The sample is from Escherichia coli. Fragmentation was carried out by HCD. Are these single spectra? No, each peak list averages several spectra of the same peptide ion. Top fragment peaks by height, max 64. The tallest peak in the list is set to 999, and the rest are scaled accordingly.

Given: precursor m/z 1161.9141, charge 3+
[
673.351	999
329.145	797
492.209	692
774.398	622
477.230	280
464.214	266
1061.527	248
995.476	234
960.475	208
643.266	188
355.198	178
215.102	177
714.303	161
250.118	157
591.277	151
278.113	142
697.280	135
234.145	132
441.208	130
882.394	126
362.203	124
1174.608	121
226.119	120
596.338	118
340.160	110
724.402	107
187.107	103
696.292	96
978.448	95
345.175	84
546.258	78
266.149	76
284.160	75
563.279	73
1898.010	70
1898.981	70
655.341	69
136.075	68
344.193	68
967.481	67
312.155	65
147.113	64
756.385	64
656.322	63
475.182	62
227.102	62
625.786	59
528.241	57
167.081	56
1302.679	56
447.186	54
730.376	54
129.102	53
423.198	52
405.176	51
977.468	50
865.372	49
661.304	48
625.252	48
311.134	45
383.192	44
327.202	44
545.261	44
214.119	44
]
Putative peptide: DVNYVPQN(deam)TSDAPAIPSVALQQLTWTPVDQSK - 90%
PTMs: deamidation on N8 | Theoretical neutral mass: 3482.7205 Da | Cleavages seen: 15 of 31 | Residues whose order the peaks leave open: D1-V2, P6-I15, P16-Q21, P27-V28
Labelled peaks:
129.102: y1-H2O
136.075: imm. Y
147.113: y1
187.107: a2
214.119: int. VN
215.102: b2
226.119: int. PQ
234.145: y2
250.118: int. NY-CO
266.149: int. PSV-H2O
278.113: int. NY
284.160: int. PSV
311.134: b3-H2O
312.155: int. PVD
329.145: b3
344.193: y3-H2O
345.175: y3-NH3
355.198: int. PSVA
362.203: y3
464.214: a4
475.182: b4-NH3
477.230: y4
492.209: b4
563.279: a5
591.277: b5
596.338: int. PSVALQ
655.341: y6-H2O
656.322: y6-NH3
673.351: y6
756.385: y7-H2O
774.398: y7
960.475: y8
1061.527: y9
1174.608: y10
1302.679: y11
1898.010: y17